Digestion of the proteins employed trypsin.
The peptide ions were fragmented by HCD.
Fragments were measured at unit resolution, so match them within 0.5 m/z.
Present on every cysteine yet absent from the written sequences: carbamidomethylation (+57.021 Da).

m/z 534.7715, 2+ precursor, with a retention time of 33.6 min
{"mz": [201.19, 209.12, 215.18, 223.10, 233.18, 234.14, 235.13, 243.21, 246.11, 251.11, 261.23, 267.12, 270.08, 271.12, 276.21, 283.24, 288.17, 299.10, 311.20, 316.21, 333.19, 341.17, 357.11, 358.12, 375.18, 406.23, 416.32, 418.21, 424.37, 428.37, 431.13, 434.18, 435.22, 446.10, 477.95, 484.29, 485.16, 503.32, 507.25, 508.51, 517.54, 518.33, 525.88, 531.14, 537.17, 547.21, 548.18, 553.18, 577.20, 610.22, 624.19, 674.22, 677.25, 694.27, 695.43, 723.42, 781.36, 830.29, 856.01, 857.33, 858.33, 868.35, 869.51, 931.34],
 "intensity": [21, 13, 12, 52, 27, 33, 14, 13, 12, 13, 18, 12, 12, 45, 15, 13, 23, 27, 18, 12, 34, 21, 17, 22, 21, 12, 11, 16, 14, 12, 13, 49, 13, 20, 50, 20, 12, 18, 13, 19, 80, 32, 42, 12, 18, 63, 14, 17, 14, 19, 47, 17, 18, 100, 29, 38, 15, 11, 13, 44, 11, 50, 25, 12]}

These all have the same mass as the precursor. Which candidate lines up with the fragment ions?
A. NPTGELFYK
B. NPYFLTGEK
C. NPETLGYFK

Candidate B: NPYFLTGEK. b and y ions matched in the spectrum: 2 for A, 8 for B and 3 for C.

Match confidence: 99%
Assigned peaks: 276.21 y2, 333.19 y3, 357.11 b3-18, 358.12 b3-17, 375.18 b3, 434.18 y4, 435.22 y4 isotope, 477.95 y8^2+, 525.88 precursor-18^2+, 547.21 y5, 548.18 y5 isotope, 677.25 y6-17, 694.27 y6, 695.43 y6 isotope, 857.33 y7, 858.33 y7 isotope